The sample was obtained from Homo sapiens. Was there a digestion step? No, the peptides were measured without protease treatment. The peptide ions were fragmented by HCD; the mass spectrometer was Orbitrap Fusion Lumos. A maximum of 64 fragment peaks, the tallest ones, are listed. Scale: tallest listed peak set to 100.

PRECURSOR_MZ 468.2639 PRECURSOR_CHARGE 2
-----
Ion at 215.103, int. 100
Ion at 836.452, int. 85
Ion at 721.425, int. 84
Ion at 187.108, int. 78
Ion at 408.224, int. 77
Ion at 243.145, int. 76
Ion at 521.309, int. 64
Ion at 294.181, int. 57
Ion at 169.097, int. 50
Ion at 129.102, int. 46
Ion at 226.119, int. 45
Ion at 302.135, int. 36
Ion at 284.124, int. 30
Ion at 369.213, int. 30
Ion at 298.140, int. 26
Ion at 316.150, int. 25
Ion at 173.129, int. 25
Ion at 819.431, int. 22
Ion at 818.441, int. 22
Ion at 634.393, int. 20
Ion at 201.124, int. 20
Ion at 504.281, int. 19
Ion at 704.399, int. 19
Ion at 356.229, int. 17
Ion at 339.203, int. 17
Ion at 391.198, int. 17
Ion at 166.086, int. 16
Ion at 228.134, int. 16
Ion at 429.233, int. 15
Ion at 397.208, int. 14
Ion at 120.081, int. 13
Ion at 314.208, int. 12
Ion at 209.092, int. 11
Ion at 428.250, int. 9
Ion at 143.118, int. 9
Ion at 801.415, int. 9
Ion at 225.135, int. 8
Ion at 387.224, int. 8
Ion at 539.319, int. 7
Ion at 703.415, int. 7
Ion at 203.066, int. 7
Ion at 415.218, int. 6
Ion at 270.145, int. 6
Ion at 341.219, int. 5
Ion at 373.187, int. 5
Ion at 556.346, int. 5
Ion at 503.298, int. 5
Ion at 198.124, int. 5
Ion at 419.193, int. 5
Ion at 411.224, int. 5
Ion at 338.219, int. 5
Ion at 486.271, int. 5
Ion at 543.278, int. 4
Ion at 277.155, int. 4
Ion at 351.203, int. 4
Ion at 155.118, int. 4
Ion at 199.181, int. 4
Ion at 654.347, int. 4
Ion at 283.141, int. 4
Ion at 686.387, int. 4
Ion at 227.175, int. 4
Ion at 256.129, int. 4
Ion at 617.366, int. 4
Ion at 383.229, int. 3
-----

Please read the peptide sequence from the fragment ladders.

Charge 2+ and m/z 468.2639 put the neutral mass of the precursor at 934.513 Da.

y-ion series, C-terminus onward, starting at 19.018 (water plus a proton):
y1 166.086: +147.068 = F
y2 294.181: +128.095 = K
y3 408.224: +114.043 = N
y4 521.309: +113.085 = L/I
y5 634.393: +113.084 = L/I
y6 721.425: +87.032 = S
y7 836.452: +115.027 = D
What is left from the last y ion to MH+: 99.07 = V

b series from the N-terminal end, starting value H+ (1.007):
b2 215.103: +214.096 = perhaps D + V (order unknown)
b3 302.135: +87.032 = S
b4 415.218: +113.083 = L/I

Matched to VDSLINKF, 934.512 Da calc. These steps cannot tell L from I.

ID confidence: 99%
Fragment matches: {"Imm-F": 120.081, "y1": 166.086, "internal SL-CO": 173.129, "a2": 187.108, "internal LI-CO": 199.181, "internal SL": 201.124, "internal DS": 203.066, "b2": 215.103, "internal LI": 227.175, "internal IN": 228.134, "internal NK": 243.145, "y2-NH3": 277.155, "b3-H2O": 284.124, "y2": 294.181, "internal DSL-H2O": 298.140, "b3": 302.135, "internal SLI": 314.208, "internal DSL": 316.150, "internal LIN": 341.219, "internal INK": 356.229, "a4": 387.224, "y3-NH3": 391.198, "b4-H2O": 397.208, "y3": 408.224, "b4": 415.218, "internal SLIN": 428.250, "internal DSLI": 429.233, "y4-H2O": 503.298, "y4-NH3": 504.281, "y4": 521.309, "y5-NH3": 617.366, "y5": 634.393, "y6-H2O": 703.415, "y6-NH3": 704.399, "y6": 721.425, "y7-H2O": 818.441, "y7-NH3": 819.431, "y7": 836.452}